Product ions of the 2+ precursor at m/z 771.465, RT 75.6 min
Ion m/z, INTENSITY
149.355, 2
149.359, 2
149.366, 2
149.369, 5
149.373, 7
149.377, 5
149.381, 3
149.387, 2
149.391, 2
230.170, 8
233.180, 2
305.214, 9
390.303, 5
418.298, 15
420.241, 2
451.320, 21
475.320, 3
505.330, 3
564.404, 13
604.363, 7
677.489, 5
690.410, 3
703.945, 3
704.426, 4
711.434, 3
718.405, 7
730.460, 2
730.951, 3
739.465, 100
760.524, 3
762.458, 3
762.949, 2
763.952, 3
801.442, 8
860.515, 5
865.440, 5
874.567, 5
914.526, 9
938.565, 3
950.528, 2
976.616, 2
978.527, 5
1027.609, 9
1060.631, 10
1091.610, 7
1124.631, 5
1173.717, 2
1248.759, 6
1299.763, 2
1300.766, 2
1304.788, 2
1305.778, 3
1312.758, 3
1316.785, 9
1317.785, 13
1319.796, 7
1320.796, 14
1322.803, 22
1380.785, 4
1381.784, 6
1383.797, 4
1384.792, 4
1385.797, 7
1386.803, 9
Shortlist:
1. [+304.2071]-LGENM[+15.9949]ILK[+304.2071] (prob. 0.99)
PTMs: a TMTpro tag on the N-terminus, oxidation on M5 and a TMTpro tag on K8 | Chemical formula: C56[13C]14H122N12[15N]4O19S | From protein: Elongation factor Ts, mitochondrial (TSFM, P43897) | Species: Homo sapiens | Residues the ladder does not order: none
Peak identities: 305.214 cleaved tag; 390.303 a1; 418.298 b1; 451.320 y1; 475.320 b2; 564.404 y2; 604.363 b3; 677.489 y3; 690.410 a4; 718.405 b4; 739.465 p-CH4SO^2; 760.524 y4-CH4SO; 762.458 p-H2O^2; 762.949 p-NH3^2; 801.442 b5-CH4SO; 865.440 b5; 874.567 y5-CH4SO; 914.526 b6-CH4SO; 938.565 y5; 950.528 a6; 978.527 b6; 1027.609 b7-CH4SO; 1060.631 y7-CH4SO; 1091.610 b7; 1124.631 y7

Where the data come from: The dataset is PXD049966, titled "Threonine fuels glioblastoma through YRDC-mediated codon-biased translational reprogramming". The biological material was derived from Homo sapiens. The protease used was trypsin. Tandem mass spectra were obtained on Orbitrap Fusion Lumos by means of HCD fragmentation.